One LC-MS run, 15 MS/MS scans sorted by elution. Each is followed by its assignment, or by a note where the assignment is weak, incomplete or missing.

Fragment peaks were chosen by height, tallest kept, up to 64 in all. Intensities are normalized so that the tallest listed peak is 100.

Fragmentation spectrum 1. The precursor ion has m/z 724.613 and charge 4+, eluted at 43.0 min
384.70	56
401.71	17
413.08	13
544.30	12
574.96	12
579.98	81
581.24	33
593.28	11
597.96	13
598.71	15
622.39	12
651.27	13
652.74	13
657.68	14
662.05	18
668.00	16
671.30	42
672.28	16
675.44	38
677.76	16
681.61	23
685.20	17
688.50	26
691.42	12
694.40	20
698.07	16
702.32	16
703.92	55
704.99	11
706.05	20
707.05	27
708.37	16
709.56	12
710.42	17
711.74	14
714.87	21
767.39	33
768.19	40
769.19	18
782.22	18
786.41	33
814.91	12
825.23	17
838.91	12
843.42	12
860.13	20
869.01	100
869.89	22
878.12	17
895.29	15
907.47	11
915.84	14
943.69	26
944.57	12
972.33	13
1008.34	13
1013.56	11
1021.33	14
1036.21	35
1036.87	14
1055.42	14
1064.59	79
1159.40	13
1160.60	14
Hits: unidentified

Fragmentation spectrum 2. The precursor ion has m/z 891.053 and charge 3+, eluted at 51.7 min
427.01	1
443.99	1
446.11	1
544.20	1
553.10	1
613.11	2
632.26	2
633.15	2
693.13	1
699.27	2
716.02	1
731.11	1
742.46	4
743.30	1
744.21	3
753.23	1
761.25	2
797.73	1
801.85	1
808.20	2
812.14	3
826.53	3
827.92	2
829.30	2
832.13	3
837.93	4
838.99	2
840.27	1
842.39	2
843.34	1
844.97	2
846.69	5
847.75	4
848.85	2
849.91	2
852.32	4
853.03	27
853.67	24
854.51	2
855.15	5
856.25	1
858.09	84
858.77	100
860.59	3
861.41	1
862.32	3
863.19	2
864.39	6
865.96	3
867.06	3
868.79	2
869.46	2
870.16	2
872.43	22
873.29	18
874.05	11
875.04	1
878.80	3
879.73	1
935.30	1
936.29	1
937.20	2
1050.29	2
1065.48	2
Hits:
1) DDDDIDLFGSDDEEESEEAKKLR with an M+1 precursor, probability 30%
Assignments: no assignments

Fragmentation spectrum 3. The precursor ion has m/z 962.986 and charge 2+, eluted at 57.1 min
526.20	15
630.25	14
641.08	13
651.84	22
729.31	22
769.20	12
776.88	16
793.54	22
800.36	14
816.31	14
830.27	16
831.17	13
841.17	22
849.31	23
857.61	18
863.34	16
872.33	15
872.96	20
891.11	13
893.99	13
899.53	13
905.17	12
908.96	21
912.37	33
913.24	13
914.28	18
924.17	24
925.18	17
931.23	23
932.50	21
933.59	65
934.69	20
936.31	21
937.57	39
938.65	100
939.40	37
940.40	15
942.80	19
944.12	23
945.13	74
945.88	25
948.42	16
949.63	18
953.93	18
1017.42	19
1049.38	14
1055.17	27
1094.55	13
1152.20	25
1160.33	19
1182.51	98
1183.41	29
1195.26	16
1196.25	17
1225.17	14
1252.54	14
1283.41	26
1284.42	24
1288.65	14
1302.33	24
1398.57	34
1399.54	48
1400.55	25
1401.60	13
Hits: unknown

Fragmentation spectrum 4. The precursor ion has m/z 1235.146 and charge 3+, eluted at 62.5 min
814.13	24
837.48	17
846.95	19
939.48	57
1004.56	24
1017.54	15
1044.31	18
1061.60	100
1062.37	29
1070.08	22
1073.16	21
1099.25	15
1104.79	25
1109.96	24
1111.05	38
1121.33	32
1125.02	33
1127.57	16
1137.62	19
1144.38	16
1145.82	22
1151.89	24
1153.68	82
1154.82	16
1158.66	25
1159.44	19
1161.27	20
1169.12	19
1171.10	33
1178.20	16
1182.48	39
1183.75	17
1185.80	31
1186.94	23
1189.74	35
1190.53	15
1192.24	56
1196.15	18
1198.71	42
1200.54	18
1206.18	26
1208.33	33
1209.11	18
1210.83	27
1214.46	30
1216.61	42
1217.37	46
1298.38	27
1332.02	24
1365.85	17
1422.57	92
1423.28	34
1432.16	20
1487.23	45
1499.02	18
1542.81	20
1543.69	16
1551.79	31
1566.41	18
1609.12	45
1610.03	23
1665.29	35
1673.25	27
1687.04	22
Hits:
1) DEIQDEEDDDDYVDEGEEEEEEEEEGLRGEK with an M+1 precursor, probability 90%
Calculated mass: 3701.4144 Da | Residues whose order the peaks leave open: D1-E2, D8-Y12, D14-E15, G16-K31
Assignments:
814.13	24	?
837.48	17	?
846.95	19	?
939.48	57	y16++
1004.56	24	?
1017.54	15	?
1044.31	18	?
1061.60	100	y18++
1062.37	29	?
1070.08	22	?
1073.16	21	?
1099.25	15	?
1104.79	25	?
1109.96	24	?
1111.05	38	y19++
1121.33	32	?
1125.02	33	?
1127.57	16	?
1137.62	19	?
1144.38	16	?
1145.82	22	?
1151.89	24	?
1153.68	82	y29+++
1154.82	16	?
1158.66	25	?
1159.44	19	?
1161.27	20	?
1169.12	19	?
1171.10	33	?
1178.20	16	?
1182.48	39	?
1183.75	17	?
1185.80	31	?
1186.94	23	?
1189.74	35	?
1190.53	15	?
1192.24	56	?
1196.15	18	?
1198.71	42	?
1200.54	18	?
1206.18	26	?
1208.33	33	?
1209.11	18	?
1210.83	27	?
1214.46	30	?
1216.61	42	?
1217.37	46	?
1298.38	27	?
1332.02	24	?
1365.85	17	?
1422.57	92	y24++
1423.28	34	?
1432.16	20	?
1487.23	45	y25++
1499.02	18	?
1542.81	20	?
1543.69	16	?
1551.79	31	y26++
1566.41	18	?
1609.12	45	y27++
1610.03	23	?
1665.29	35	?
1673.25	27	y28++
1687.04	22	?

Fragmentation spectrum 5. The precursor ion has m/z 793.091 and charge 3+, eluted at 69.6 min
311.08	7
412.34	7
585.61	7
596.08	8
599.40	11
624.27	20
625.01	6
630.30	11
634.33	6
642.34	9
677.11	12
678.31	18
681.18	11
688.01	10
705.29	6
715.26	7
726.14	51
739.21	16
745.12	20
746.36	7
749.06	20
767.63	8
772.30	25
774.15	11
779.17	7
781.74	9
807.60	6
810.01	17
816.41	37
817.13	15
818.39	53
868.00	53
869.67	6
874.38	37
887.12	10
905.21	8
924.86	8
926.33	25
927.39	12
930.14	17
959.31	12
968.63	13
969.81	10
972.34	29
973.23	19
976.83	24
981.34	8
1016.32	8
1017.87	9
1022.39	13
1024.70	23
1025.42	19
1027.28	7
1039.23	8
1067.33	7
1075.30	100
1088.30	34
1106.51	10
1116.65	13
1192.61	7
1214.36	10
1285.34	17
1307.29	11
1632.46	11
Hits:
1) NITLSLVANPSHLEAADPVVMGK with an M+1 precursor, probability 60%
2) NITLSLVAN(deam)PSHLEAADPVVMGK, probability 15%
Assignments (first sequence):
311.08	7	b3-H2O
412.34	7	?
585.61	7	?
596.08	8	?
599.40	11	?
624.27	20	b12++ or b6-H2O
625.01	6	?
630.30	11	y6
634.33	6	?
642.34	9	b6
677.11	12	y13++
678.31	18	?
681.18	11	b13++
688.01	10	?
705.29	6	?
715.26	7	?
726.14	51	y14++
739.21	16	?
745.12	20	y7 or b14++
746.36	7	?
749.06	20	?
767.63	8	?
772.30	25	b15-NH3++ or b15-H2O++
774.15	11	?
779.17	7	?
781.74	9	?
807.60	6	?
810.01	17	?
816.41	37	y8 or b16++
817.13	15	?
818.39	53	y16++
868.00	53	y17++
869.67	6	?
874.38	37	b17++
887.12	10	y9
905.21	8	?
924.86	8	y18++
926.33	25	b9
927.39	12	b9 iso1
930.14	17	?
959.31	12	?
968.63	13	?
969.81	10	?
972.34	29	b19++
973.23	19	?
976.83	24	?
981.34	8	?
1016.32	8	y10
1017.87	9	?
1022.39	13	?
1024.70	23	y20++
1025.42	19	?
1027.28	7	?
1039.23	8	?
1067.33	7	?
1075.30	100	y21++
1088.30	34	?
1106.51	10	b22-H2O++
1116.65	13	?
1192.61	7	?
1214.36	10	?
1285.34	17	?
1307.29	11	?
1632.46	11	?

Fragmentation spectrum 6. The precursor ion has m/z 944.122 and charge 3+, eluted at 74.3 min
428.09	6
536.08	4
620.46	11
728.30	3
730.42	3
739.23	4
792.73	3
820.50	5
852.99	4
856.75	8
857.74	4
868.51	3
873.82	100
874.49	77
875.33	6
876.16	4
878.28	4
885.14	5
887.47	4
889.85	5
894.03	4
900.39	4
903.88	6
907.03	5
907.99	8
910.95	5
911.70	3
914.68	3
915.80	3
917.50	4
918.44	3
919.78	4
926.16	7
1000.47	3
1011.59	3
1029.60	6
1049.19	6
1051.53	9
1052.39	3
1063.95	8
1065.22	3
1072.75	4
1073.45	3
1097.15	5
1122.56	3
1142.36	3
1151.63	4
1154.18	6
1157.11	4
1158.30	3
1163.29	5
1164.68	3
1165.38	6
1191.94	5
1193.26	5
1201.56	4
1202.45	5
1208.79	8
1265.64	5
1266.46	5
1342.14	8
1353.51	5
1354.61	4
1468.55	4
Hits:
1) IVEYLQSYDEITAM(ox)TGDGVNDAPALK with an M+1 precursor, probability 50%
Assignments:
428.09	6	?
536.08	4	?
620.46	11	?
728.30	3	?
730.42	3	?
739.23	4	?
792.73	3	?
820.50	5	?
852.99	4	?
856.75	8	?
857.74	4	?
868.51	3	?
873.82	100	?
874.49	77	?
875.33	6	?
876.16	4	?
878.28	4	?
885.14	5	?
887.47	4	?
889.85	5	?
894.03	4	?
900.39	4	?
903.88	6	?
907.03	5	?
907.99	8	?
910.95	5	?
911.70	3	?
914.68	3	?
915.80	3	?
917.50	4	y18++
918.44	3	?
919.78	4	?
926.16	7	?
1000.47	3	?
1011.59	3	?
1029.60	6	?
1049.19	6	?
1051.53	9	b19++
1052.39	3	?
1063.95	8	?
1065.22	3	?
1072.75	4	?
1073.45	3	?
1097.15	5	?
1122.56	3	?
1142.36	3	?
1151.63	4	?
1154.18	6	?
1157.11	4	?
1158.30	3	?
1163.29	5	y22++
1164.68	3	?
1165.38	6	?
1191.94	5	?
1193.26	5	?
1201.56	4	b22++
1202.45	5	?
1208.79	8	?
1265.64	5	?
1266.46	5	?
1342.14	8	b25++
1353.51	5	b11
1354.61	4	b11 iso1
1468.55	4	?

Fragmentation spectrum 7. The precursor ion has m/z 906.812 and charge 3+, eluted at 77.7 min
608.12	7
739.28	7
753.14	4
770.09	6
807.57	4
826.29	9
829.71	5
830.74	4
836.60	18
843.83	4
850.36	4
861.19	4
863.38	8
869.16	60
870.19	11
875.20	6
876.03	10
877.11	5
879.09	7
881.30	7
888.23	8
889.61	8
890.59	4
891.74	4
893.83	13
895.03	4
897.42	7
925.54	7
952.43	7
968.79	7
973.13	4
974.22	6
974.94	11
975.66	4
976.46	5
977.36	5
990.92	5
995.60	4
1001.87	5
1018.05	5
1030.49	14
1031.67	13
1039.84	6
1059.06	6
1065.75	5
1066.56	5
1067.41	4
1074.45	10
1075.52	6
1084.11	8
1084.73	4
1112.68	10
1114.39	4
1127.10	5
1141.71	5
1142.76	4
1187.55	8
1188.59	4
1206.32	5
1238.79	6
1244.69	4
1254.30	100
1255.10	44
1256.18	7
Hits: no confident match

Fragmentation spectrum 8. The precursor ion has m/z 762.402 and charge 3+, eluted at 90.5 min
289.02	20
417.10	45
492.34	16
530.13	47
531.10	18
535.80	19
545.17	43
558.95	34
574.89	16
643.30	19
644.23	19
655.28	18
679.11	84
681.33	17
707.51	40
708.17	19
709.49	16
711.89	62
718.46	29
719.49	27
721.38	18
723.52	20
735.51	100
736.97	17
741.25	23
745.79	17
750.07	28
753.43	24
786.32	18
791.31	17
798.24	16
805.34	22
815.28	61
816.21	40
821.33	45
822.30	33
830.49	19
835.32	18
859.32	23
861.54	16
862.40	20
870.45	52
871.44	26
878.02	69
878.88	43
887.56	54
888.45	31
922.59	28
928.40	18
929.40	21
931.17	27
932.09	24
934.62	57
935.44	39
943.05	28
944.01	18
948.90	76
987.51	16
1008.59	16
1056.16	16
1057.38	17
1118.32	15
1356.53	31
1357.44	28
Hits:
1) VGIGAFPTEQINEIGDLLQNR with an M+1 precursor, probability 90%
Calculated mass: 2283.1859 Da | Residues whose order the peaks leave open: V1-F6, P7-N12, G15-D16, N20-R21
Assignments:
289.02	20	y2
417.10	45	y3
492.34	16	?
530.13	47	y4
531.10	18	y4 iso1
535.80	19	?
545.17	43	b6
558.95	34	?
574.89	16	?
643.30	19	y5
644.23	19	?
655.28	18	?
679.11	84	b13++
681.33	17	?
707.51	40	?
708.17	19	?
709.49	16	?
711.89	62	?
718.46	29	?
719.49	27	?
721.38	18	?
723.52	20	?
735.51	100	b14++
736.97	17	?
741.25	23	y6-NH3
745.79	17	?
750.07	28	?
753.43	24	?
786.32	18	?
791.31	17	?
798.24	16	?
805.34	22	?
815.28	61	y7
816.21	40	y7 iso1
821.33	45	b16++
822.30	33	?
830.49	19	?
835.32	18	?
859.32	23	?
861.54	16	?
862.40	20	?
870.45	52	y15++
871.44	26	?
878.02	69	b17++
878.88	43	?
887.56	54	?
888.45	31	?
922.59	28	?
928.40	18	y8
929.40	21	?
931.17	27	?
932.09	24	?
934.62	57	b18++
935.44	39	?
943.05	28	?
944.01	18	?
948.90	76	?
987.51	16	?
1008.59	16	?
1056.16	16	?
1057.38	17	y9
1118.32	15	?
1356.53	31	b13
1357.44	28	b13 iso1

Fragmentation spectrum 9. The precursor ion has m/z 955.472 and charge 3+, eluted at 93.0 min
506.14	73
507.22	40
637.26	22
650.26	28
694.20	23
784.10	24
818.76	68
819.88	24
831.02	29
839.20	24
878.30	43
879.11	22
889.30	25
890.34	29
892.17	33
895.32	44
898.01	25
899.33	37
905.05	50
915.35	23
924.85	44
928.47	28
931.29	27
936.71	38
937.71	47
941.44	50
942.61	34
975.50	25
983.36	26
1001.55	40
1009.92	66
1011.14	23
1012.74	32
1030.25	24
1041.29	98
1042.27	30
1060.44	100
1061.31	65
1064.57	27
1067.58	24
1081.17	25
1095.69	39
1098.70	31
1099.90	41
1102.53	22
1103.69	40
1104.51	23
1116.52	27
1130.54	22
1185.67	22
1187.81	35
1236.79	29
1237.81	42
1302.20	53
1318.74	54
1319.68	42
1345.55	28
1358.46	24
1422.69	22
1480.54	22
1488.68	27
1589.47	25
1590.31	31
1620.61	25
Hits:
1) GNLEMTLASRLSTSANTGQIDDRQER with an M+1 precursor, probability 40%
Assignments:
506.14	73	?
507.22	40	?
637.26	22	b12++
650.26	28	?
694.20	23	?
784.10	24	?
818.76	68	?
819.88	24	?
831.02	29	?
839.20	24	y15++
878.30	43	?
879.11	22	?
889.30	25	?
890.34	29	?
892.17	33	?
895.32	44	?
898.01	25	?
899.33	37	?
905.05	50	?
915.35	23	?
924.85	44	?
928.47	28	?
931.29	27	y7
936.71	38	?
937.71	47	?
941.44	50	?
942.61	34	?
975.50	25	?
983.36	26	?
1001.55	40	?
1009.92	66	?
1011.14	23	?
1012.74	32	?
1030.25	24	?
1041.29	98	?
1042.27	30	?
1060.44	100	?
1061.31	65	?
1064.57	27	?
1067.58	24	?
1081.17	25	b21++
1095.69	39	?
1098.70	31	?
1099.90	41	?
1102.53	22	?
1103.69	40	?
1104.51	23	?
1116.52	27	y9
1130.54	22	?
1185.67	22	?
1187.81	35	?
1236.79	29	?
1237.81	42	?
1302.20	53	?
1318.74	54	?
1319.68	42	?
1345.55	28	b25++
1358.46	24	?
1422.69	22	?
1480.54	22	?
1488.68	27	?
1589.47	25	?
1590.31	31	?
1620.61	25	?

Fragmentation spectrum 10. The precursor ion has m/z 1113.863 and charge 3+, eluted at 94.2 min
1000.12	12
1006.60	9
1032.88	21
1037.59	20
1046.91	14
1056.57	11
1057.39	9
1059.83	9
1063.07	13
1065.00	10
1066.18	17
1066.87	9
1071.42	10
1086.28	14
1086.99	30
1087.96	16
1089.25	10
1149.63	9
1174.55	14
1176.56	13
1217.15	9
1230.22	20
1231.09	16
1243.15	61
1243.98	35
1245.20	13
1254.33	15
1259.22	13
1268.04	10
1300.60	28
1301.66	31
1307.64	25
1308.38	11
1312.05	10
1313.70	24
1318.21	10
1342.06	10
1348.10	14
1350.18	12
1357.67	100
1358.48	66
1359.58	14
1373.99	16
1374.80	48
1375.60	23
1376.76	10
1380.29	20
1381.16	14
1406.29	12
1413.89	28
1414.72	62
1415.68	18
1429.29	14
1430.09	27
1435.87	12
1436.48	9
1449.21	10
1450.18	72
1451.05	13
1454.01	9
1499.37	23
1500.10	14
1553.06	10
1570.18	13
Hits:
1) VEIVAINDPFIDLNYM(ox)VYMFQYDSTHGK with an M+1 precursor, probability 70%
Assignments:
1000.12	12	?
1006.60	9	?
1032.88	21	?
1037.59	20	?
1046.91	14	?
1056.57	11	?
1057.39	9	?
1059.83	9	?
1063.07	13	?
1065.00	10	?
1066.18	17	?
1066.87	9	?
1071.42	10	?
1086.28	14	?
1086.99	30	?
1087.96	16	?
1089.25	10	?
1149.63	9	?
1174.55	14	?
1176.56	13	?
1217.15	9	?
1230.22	20	?
1231.09	16	?
1243.15	61	y20++
1243.98	35	?
1245.20	13	?
1254.33	15	?
1259.22	13	?
1268.04	10	?
1300.60	28	y21++
1301.66	31	?
1307.64	25	?
1308.38	11	?
1312.05	10	?
1313.70	24	?
1318.21	10	?
1342.06	10	?
1348.10	14	b22++
1350.18	12	?
1357.67	100	y22++
1358.48	66	?
1359.58	14	?
1373.99	16	?
1374.80	48	?
1375.60	23	?
1376.76	10	?
1380.29	20	?
1381.16	14	?
1406.29	12	?
1413.89	28	?
1414.72	62	?
1415.68	18	?
1429.29	14	?
1430.09	27	?
1435.87	12	?
1436.48	9	?
1449.21	10	b24++
1450.18	72	?
1451.05	13	?
1454.01	9	?
1499.37	23	y25++
1500.10	14	?
1553.06	10	?
1570.18	13	?

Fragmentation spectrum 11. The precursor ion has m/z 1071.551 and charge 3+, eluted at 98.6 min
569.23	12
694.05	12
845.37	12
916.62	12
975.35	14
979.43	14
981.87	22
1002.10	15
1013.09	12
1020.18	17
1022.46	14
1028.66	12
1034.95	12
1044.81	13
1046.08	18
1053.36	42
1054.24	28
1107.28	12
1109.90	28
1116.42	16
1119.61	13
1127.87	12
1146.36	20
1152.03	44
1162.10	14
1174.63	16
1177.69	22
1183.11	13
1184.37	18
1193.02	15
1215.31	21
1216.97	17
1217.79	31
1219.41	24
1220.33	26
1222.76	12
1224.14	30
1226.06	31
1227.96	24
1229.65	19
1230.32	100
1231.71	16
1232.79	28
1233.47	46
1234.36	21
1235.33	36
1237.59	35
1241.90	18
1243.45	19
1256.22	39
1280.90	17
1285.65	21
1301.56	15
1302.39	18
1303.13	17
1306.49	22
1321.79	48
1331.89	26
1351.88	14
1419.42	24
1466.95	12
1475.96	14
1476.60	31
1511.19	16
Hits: unidentified

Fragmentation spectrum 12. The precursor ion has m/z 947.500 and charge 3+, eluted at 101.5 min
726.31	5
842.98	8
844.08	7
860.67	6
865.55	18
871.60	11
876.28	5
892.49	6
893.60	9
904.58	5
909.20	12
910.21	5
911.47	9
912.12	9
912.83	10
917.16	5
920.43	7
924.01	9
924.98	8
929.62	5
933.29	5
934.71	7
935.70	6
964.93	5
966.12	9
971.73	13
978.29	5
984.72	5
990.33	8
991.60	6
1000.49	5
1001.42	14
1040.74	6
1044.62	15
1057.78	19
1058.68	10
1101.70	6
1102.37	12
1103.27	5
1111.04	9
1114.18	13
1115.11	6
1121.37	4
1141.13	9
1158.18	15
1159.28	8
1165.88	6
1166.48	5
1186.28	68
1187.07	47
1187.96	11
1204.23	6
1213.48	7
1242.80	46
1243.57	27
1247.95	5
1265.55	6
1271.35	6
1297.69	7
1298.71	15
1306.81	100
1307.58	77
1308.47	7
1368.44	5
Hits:
1) NIQLGSLIALMVEEGEDWKQVEIPK with an M+1 precursor, probability 85%
Calculated mass: 2838.4837 Da | Residues whose order the peaks leave open: N1-I2, G5-S6, A9-I23, P24-K25
Assignments:
726.31	5	b7
842.98	8	?
844.08	7	?
860.67	6	?
865.55	18	?
871.60	11	y23+++
876.28	5	?
892.49	6	b9-H2O
893.60	9	b9-NH3
904.58	5	?
909.20	12	y15++ or y24+++
910.21	5	?
911.47	9	?
912.12	9	?
912.83	10	?
917.16	5	?
920.43	7	?
924.01	9	?
924.98	8	?
929.62	5	?
933.29	5	?
934.71	7	?
935.70	6	?
964.93	5	?
966.12	9	?
971.73	13	?
978.29	5	?
984.72	5	?
990.33	8	?
991.60	6	?
1000.49	5	?
1001.42	14	y17++
1040.74	6	?
1044.62	15	?
1057.78	19	y18++
1058.68	10	?
1101.70	6	?
1102.37	12	?
1103.27	5	?
1111.04	9	?
1114.18	13	y19++
1115.11	6	?
1121.37	4	?
1141.13	9	?
1158.18	15	?
1159.28	8	?
1165.88	6	?
1166.48	5	?
1186.28	68	y21++
1187.07	47	?
1187.96	11	?
1204.23	6	?
1213.48	7	?
1242.80	46	y22++
1243.57	27	?
1247.95	5	?
1265.55	6	?
1271.35	6	?
1297.69	7	?
1298.71	15	b23++
1306.81	100	y23++
1307.58	77	?
1308.47	7	?
1368.44	5	?

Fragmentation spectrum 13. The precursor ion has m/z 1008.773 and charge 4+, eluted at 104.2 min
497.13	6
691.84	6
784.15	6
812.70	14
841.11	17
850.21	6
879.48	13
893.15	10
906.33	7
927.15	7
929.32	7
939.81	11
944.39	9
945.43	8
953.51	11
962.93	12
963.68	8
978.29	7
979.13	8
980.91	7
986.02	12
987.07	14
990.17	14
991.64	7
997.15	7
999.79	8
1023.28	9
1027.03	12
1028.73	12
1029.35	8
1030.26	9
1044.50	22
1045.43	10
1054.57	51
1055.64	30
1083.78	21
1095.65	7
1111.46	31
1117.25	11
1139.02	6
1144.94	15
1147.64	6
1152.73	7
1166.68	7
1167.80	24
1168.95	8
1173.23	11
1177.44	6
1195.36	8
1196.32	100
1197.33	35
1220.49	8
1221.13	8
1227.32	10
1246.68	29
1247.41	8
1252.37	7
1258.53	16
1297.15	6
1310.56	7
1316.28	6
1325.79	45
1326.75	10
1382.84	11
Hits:
1) LQIAACSNQDPLQGTTGLIPLLGIDVWEHAYYLQYK, probability 90%
Calculated mass: 4031.0503 Da | Residues whose order the peaks leave open: L1-A5, C6-Q9, P11-Q13, P20-L22, G23-K36
Assignments:
497.13	6	b5
691.84	6	?
784.15	6	?
812.70	14	?
841.11	17	?
850.21	6	?
879.48	13	?
893.15	10	y14++
906.33	7	?
927.15	7	?
929.32	7	b9
939.81	11	?
944.39	9	?
945.43	8	?
953.51	11	?
962.93	12	b19++
963.68	8	?
978.29	7	?
979.13	8	?
980.91	7	?
986.02	12	?
987.07	14	?
990.17	14	?
991.64	7	?
997.15	7	?
999.79	8	?
1023.28	9	?
1027.03	12	?
1028.73	12	?
1029.35	8	?
1030.26	9	?
1044.50	22	b10
1045.43	10	b10 iso1
1054.57	51	y17++
1055.64	30	?
1083.78	21	?
1095.65	7	?
1111.46	31	y18++
1117.25	11	?
1139.02	6	?
1144.94	15	?
1147.64	6	?
1152.73	7	?
1166.68	7	?
1167.80	24	y19++
1168.95	8	?
1173.23	11	?
1177.44	6	?
1195.36	8	?
1196.32	100	y20++
1197.33	35	?
1220.49	8	?
1221.13	8	?
1227.32	10	?
1246.68	29	y21++
1247.41	8	?
1252.37	7	?
1258.53	16	?
1297.15	6	y22++
1310.56	7	?
1316.28	6	?
1325.79	45	y23++
1326.75	10	?
1382.84	11	?

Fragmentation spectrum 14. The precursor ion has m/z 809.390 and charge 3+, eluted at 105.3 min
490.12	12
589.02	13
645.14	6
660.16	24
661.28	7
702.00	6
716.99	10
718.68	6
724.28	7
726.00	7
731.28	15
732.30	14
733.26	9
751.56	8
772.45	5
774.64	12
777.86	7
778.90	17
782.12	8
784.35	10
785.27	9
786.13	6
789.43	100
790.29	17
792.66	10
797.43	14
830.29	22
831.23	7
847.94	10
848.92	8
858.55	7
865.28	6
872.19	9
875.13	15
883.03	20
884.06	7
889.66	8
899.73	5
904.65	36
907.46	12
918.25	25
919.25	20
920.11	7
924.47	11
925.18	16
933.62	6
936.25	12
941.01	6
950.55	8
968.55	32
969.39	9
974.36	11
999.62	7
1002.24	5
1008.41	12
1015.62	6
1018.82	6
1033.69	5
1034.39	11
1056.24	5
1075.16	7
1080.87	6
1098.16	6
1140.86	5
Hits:
1) TASEMVLADDNFSTIVAAVEEGR with an M+1 precursor, probability 90%
Calculated mass: 2424.1479 Da | Residues whose order the peaks leave open: T1-E4, M5-D9, D10-I15, E20-R23
Assignments:
490.12	12	y4
589.02	13	y5
645.14	6	?
660.16	24	y6
661.28	7	y6 iso1
702.00	6	?
716.99	10	?
718.68	6	?
724.28	7	?
726.00	7	?
731.28	15	y7
732.30	14	?
733.26	9	?
751.56	8	?
772.45	5	?
774.64	12	?
777.86	7	?
778.90	17	?
782.12	8	?
784.35	10	?
785.27	9	?
786.13	6	?
789.43	100	b15-H2O++
790.29	17	?
792.66	10	?
797.43	14	?
830.29	22	y8
831.23	7	y8 iso1
847.94	10	b16++
848.92	8	?
858.55	7	?
865.28	6	?
872.19	9	?
875.13	15	?
883.03	20	?
884.06	7	?
889.66	8	?
899.73	5	?
904.65	36	?
907.46	12	?
918.25	25	b9
919.25	20	?
920.11	7	?
924.47	11	?
925.18	16	?
933.62	6	?
936.25	12	?
941.01	6	?
950.55	8	?
968.55	32	b19++
969.39	9	?
974.36	11	?
999.62	7	?
1002.24	5	?
1008.41	12	?
1015.62	6	?
1018.82	6	y19++
1033.69	5	?
1034.39	11	?
1056.24	5	?
1075.16	7	?
1080.87	6	?
1098.16	6	?
1140.86	5	?

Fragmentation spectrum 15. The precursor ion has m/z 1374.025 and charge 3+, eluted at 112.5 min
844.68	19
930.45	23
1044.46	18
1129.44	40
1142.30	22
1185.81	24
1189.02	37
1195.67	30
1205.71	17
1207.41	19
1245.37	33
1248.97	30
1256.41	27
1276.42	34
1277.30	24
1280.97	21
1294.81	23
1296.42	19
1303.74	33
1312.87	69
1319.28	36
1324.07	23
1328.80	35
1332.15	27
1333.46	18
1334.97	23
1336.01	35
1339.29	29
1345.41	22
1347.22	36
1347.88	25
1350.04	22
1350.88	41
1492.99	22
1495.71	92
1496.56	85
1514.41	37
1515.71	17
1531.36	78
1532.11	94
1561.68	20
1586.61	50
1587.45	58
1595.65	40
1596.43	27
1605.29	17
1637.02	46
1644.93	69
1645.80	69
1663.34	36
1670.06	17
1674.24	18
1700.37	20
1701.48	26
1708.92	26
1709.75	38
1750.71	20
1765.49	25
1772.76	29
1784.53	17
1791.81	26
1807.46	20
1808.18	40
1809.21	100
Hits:
1) DFLQAQQVQAPVELYSDWLTVGHVDEFMTFIPIPGK with an M+1 precursor, probability 90%
Calculated mass: 4118.0499 Da | Residues whose order the peaks leave open: D1-L3, P11-E13, Y15-V21, H23-K36
Assignments:
844.68	19	y15++
930.45	23	b8
1044.46	18	?
1129.44	40	b10
1142.30	22	?
1185.81	24	?
1189.02	37	?
1195.67	30	?
1205.71	17	?
1207.41	19	?
1245.37	33	b22++
1248.97	30	y33+++
1256.41	27	?
1276.42	34	y22++
1277.30	24	?
1280.97	21	?
1294.81	23	?
1296.42	19	?
1303.74	33	?
1312.87	69	?
1319.28	36	?
1324.07	23	?
1328.80	35	?
1332.15	27	?
1333.46	18	y23++
1334.97	23	?
1336.01	35	?
1339.29	29	?
1345.41	22	?
1347.22	36	?
1347.88	25	?
1350.04	22	?
1350.88	41	?
1492.99	22	?
1495.71	92	y26++
1496.56	85	?
1514.41	37	?
1515.71	17	?
1531.36	78	y27++
1532.11	94	?
1561.68	20	?
1586.61	50	?
1587.45	58	?
1595.65	40	y28++
1596.43	27	?
1605.29	17	?
1637.02	46	?
1644.93	69	y29++
1645.80	69	?
1663.34	36	?
1670.06	17	?
1674.24	18	?
1700.37	20	?
1701.48	26	?
1708.92	26	y30++
1709.75	38	?
1750.71	20	?
1765.49	25	?
1772.76	29	y31++
1784.53	17	?
1791.81	26	?
1807.46	20	?
1808.18	40	y32++
1809.21	100	?

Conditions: The protease used was trypsin. Frag. method: CID. Fragment tolerance: 0.5 m/z.